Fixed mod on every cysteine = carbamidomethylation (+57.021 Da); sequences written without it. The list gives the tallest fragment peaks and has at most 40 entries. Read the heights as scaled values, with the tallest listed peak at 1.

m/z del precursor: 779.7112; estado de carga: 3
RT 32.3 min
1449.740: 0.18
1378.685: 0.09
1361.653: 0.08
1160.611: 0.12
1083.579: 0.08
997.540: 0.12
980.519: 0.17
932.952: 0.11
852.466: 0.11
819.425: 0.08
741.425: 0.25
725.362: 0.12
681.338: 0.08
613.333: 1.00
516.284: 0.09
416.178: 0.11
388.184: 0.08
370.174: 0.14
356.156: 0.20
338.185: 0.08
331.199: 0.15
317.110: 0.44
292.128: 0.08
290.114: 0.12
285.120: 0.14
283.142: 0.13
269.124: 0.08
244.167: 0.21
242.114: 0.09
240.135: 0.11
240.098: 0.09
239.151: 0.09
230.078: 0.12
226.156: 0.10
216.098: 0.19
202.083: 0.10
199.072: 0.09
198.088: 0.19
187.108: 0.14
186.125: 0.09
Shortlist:
#1 ASQSVSNDVAW[+31.9898]YQQKPGQSPK	fairly high
Modifications: dioxidation on W11
Formula: C100H153N29O36
Calculated mass: 2336.1033 Da
Explained intensity: 84%
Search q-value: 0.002
Observed mass: 2336.112 Da
Fragment ions: 187.108 internal SV, 198.088 internal SQ-H2O, 202.083 internal SN, 216.098 internal SQ, 226.156 y2-H2O, 230.078 internal ND, 244.167 y2, 269.124 b3-H2O, 283.142 internal PGQ, 290.114 internal AW[+31.9898], 292.128 internal YQ, 317.110 internal SND, 331.199 y3, 356.156 b4-H2O, 370.174 internal PGQS, 388.184 internal SVSN, 416.178 internal VSND, 516.284 y5, 613.333 y6, 681.338 y11-NH3(2+), 725.362 y12(2+), 741.425 y7, 852.466 y8-NH3, 932.952 y16(2+), 980.519 y9-NH3, 997.540 y9, 1160.611 y10, 1361.653 y11-NH3, 1378.685 y11, 1449.740 y12

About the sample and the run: Digestion protease: trypsin. Instrument: Q Exactive, HCD.